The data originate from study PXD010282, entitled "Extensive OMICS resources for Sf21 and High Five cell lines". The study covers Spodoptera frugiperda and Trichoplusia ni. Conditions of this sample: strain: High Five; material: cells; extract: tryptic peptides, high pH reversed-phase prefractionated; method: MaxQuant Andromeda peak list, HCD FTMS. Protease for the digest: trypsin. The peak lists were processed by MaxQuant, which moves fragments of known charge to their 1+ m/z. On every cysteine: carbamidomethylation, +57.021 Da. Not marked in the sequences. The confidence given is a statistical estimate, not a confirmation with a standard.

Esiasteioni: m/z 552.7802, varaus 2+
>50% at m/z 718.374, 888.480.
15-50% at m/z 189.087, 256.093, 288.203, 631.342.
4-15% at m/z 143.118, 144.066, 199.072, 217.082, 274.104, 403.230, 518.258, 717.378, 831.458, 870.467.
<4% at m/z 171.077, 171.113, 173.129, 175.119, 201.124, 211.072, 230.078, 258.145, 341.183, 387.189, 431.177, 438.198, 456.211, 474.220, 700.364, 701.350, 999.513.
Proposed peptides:
* DTGLSLDDLR 0.99
Modified residues: none
Molecular formula: C45H77N13O19
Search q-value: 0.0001
Source protein: Septin-7 isoform X1 (LOC113496464, A0A7E5VT68)
Residues: 657-666
Organism: Trichoplusia ni
Precursor neutral mass: 1103.546 Da
Residues whose order the peaks leave open: D1-T2
Peaks accounted for:
143.12	internal GL-CO
171.11	internal GL
173.13	internal LS-CO
175.12	y1
189.09	a2
199.07	b2-H2O
201.12	internal LS
217.08	b2
256.09	b3-H2O
258.15	internal GLS
274.10	b3
288.20	y2
387.19	b4
403.23	y3
431.18	internal SLDD
456.21	b5-H2O
474.22	b5
518.26	y4
631.34	y5
700.36	y6-H2O
701.35	y6-NH3
718.37	y6
831.46	y7
870.47	y8-H2O
888.48	y8